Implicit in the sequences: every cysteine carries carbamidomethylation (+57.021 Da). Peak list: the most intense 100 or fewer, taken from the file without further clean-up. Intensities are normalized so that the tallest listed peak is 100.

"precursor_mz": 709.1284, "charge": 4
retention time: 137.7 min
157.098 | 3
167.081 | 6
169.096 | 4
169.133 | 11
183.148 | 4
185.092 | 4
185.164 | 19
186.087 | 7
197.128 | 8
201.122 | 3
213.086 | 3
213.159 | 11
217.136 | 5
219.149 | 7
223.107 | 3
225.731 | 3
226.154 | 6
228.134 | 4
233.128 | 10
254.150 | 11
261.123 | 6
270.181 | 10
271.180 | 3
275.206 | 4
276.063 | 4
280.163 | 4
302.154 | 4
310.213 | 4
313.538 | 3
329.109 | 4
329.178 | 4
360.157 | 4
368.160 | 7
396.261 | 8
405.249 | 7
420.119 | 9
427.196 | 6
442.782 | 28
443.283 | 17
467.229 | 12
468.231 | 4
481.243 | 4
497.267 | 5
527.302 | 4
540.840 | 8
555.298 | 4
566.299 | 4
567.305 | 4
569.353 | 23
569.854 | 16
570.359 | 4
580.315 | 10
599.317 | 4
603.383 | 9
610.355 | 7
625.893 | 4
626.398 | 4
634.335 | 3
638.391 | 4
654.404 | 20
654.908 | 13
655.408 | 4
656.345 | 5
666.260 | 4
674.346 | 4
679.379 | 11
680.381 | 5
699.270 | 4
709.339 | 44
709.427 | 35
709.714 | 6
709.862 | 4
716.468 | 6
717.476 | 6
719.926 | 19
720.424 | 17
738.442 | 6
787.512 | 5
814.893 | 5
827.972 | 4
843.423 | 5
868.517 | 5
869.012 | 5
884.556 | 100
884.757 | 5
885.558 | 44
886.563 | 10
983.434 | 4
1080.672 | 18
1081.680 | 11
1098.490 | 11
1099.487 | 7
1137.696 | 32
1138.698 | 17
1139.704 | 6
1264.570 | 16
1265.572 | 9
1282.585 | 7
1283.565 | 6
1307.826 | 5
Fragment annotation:
y2	275.206
y6	603.383
y7	716.468
y8	787.512
y9	884.556
y9^2	442.782
y11	1080.672
y11^2	540.840
y12	1137.696
y12^2	569.353
y13^2	625.893
y14	1307.826
y14^2	654.404
y15^2	719.926
y18^2	868.517
b2	213.159
b3	270.181
b5	580.315
b6	679.379
b10	1098.490
b12	1282.585
b12-H2O	1264.570
a2	185.164
VG internal	157.098
PS-H2O internal	167.081
PA internal	169.096
PV-CO internal	169.133
PS internal	185.092
PV internal	197.128
SI internal	201.122
DP internal	213.086
GIG internal	228.134
GPV internal	254.150
CD internal	276.063
IMG internal	302.154
GYF internal	368.160
SGCD internal	420.119
VGYF internal	467.229
y9^2 M+1	443.283
VGYF internal M+1	468.231
y12^2 M+1	569.854
y12^2 M+2	570.359
y13^2 M+1	626.398
y14^2 M+1	654.908
y14^2 M+2	655.408
b6 M+1	680.381
y15^2 M+1	720.424
y18^2 M+1	869.012
y9 M+1	885.558
y9 M+2	886.563
y11 M+1	1081.680
b10 M+1	1099.487
y12 M+1	1138.698
y12 M+2	1139.704
b12-H2O M+1	1265.572
First choice: IVGYFVSGCDPSIMGIGPVPAISGALKK
Conf.: 0.99
Competing matches: nothing close
Elemental formula: C129H209N31O36S2; Theoretical neutral mass: 2832.4918 Da; Mass error: -2.6 ppm; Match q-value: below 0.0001; Protein: 3-ketoacyl-CoA thiolase, mitochondrial (ACAA2, P42765); Location: 279-306; Taxon: Homo sapiens; Order not shown by the fragments: I1-V2, Y4-F5, S7-D10, P11-S12, P18-V19, S23-L26

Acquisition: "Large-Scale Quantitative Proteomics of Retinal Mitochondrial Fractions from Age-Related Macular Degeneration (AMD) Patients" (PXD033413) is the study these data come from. Sample origin: Homo sapiens. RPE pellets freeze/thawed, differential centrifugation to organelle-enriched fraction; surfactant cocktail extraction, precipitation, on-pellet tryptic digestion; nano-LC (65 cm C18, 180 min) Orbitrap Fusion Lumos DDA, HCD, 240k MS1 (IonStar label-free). The sample: material: retinal pigment epithelium, organelle-enriched fraction; clinical group: no AMD (Minnesota Grading System stage 1). The peptides result from digestion with trypsin. Measured on Orbitrap Fusion Lumos.